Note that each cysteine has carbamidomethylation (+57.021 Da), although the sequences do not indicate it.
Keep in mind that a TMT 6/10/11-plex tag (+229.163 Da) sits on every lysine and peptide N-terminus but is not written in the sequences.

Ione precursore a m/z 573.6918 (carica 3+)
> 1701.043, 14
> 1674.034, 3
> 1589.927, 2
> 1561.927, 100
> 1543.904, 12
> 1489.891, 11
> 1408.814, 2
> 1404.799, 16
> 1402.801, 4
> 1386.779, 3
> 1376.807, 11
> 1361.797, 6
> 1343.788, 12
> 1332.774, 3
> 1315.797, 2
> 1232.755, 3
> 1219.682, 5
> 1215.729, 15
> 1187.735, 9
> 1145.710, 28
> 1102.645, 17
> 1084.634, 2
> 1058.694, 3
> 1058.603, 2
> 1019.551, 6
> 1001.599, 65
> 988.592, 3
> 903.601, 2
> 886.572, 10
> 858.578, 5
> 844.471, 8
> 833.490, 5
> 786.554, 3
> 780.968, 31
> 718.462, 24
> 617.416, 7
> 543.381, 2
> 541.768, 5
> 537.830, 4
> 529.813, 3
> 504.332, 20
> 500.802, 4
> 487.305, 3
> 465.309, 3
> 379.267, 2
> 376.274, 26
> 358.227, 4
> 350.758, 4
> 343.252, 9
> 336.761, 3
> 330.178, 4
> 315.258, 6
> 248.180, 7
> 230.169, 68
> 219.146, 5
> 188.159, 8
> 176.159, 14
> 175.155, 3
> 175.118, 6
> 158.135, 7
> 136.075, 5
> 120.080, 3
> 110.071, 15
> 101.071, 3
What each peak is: y1 = 376.274, y2 = 504.332, y3 = 617.416, y4 = 718.462, y5 = 833.490, y7 = 1019.551, y8 = 1376.807, b1 = 343.252, b2^2 = 350.758, b3^2 = 379.267, b4 = 886.572, b5 = 1001.599, b6 = 1102.645, b7 = 1215.729, b8 = 1343.788, y2-NH3 = 487.305, b6-H2O = 1084.634, a1 = 315.258, a4 = 858.578, a7 = 1187.735, a8 = 1315.797, Imm-Q = 101.071, cleaved tag = 230.169
Call: IKGEDTLQK
Certainty: 0.99
Runners-up: none
Formula: C68[13C]12H138N15[15N]3O22
Monoisotopic mass: 1718.0547 Da
Explained intensity: 48%
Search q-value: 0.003
From protein: Laminin subunit gamma-1 (NEMVEDRAFT_v1g119462, A7SIF3)
Residues: 1338-1346
Observed mass: 1718.054 Da
Termini: one end was not made by the enzyme

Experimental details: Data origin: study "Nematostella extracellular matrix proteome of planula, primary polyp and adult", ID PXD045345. The sample derives from Nematostella vectensis. Proteolysis: trypsin. Instrument for these spectra: Q Exactive.